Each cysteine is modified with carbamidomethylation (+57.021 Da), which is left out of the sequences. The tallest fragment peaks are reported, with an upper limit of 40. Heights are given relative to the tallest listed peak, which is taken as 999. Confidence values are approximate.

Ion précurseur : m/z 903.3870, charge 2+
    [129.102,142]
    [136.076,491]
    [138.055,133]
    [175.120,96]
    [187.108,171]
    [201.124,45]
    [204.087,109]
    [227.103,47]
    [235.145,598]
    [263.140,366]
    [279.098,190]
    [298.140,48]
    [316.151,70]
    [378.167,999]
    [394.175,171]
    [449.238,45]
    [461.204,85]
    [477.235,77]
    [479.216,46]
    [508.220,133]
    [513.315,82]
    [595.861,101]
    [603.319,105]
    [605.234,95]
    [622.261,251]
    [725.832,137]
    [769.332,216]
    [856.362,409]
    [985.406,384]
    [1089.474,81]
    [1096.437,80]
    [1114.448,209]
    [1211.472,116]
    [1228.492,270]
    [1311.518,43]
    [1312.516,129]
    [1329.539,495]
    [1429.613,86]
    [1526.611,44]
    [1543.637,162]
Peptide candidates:
#1 VYDVTNEESFNNCSK - near certain
Error: +1.1 ppm
Matched intensity: 84%
Bonds covered: 11 of 14
Protein: Intraflagellar transport protein 27 homolog (IFT27, Q9BW83)
Location: 88-102
Taxon: Homo sapiens
Observed mass: 1804.759 Da
Peak annotations:
    [129.102,142] "y1-H2O"
    [136.076,491] "imm Y"
    [138.055,133] "none"
    [175.120,96] "none"
    [187.108,171] "none"
    [201.124,45] "VT internal"
    [204.087,109] "none"
    [227.103,47] "none"
    [235.145,598] "a2"
    [263.140,366] "b2"
    [279.098,190] "YD internal"
    [298.140,48] "DVT-H2O internal"
    [316.151,70] "DVT internal"
    [378.167,999] "b3"
    [394.175,171] "y3"
    [449.238,45] "a4"
    [461.204,85] "none"
    [477.235,77] "b4"
    [479.216,46] "YDVT internal"
    [508.220,133] "y4"
    [513.315,82] "none"
    [595.861,101] "none"
    [603.319,105] "none"
    [605.234,95] "y5-NH3"
    [622.261,251] "y5"
    [725.832,137] "none"
    [769.332,216] "y6"
    [856.362,409] "y7"
    [985.406,384] "y8"
    [1089.474,81] "none"
    [1096.437,80] "y9-H2O"
    [1114.448,209] "y9"
    [1211.472,116] "y10-NH3"
    [1228.492,270] "y10"
    [1311.518,43] "y11-H2O"
    [1312.516,129] "y11-NH3"
    [1329.539,495] "y11"
    [1429.613,86] "none"
    [1526.611,44] "y13-NH3"
    [1543.637,162] "y13"

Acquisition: The sample material stems from Homo sapiens. Recorded for this sample: material: bladder tissue; method: LC-MS/MS, Q Exactive HF. Fragmented using HCD.